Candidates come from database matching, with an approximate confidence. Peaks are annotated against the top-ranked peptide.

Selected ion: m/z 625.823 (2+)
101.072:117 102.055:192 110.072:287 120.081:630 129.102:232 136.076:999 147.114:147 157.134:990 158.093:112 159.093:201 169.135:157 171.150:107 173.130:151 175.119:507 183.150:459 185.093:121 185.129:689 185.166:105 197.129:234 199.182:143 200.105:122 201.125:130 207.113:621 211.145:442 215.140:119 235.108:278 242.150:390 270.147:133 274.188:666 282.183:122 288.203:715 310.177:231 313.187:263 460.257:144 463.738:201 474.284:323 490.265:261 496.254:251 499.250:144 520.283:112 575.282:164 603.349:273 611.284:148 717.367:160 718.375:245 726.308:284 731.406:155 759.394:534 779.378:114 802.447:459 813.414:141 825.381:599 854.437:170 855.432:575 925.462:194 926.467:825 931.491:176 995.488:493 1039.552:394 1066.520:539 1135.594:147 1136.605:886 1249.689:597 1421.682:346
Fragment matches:
* 147.114 = y(1)
* 310.177 = y(2)
* 496.254 = y(3)
* 611.284 = y(4)
* 726.308 = y(5)
* 825.381 = y(6)
* 995.488 = y(8)
* 1066.520 = y(9)
* 185.129 = b(2)
* 313.187 = b(4)
* 129.102 = y(1)-18
* 157.134 = a(2)
* 242.150 = LAG internal
* 136.076 = imm. Y
* 159.093 = imm. W
Peptide candidates: {"ALAGIVDDWYK": "99%"}
Mods: none; Share of listed intensity explained: 31%; Source protein: S-adenosyl-L-methionine-dependent methyltransferase (SMACR_09972, A0A8S8ZF70); Neutral mass: 1249.631 Da; Residues whose order the peaks leave open: A1-L2

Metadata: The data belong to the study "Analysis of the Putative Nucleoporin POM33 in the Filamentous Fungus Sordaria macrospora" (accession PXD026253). Sample source (organism): Sordaria macrospora. The sample: material: mycelium; medium: biomalt maize medium (BMM), liquid; time: 3 days growth; extract: anti-TagRFP-T pulldown, in-gel tryptic digest. Peptides were generated by digestion with trypsin. The instrument in this experiment was Q Exactive HF. The peak lists were processed by MaxQuant, which moves fragments of known charge to their 1+ m/z.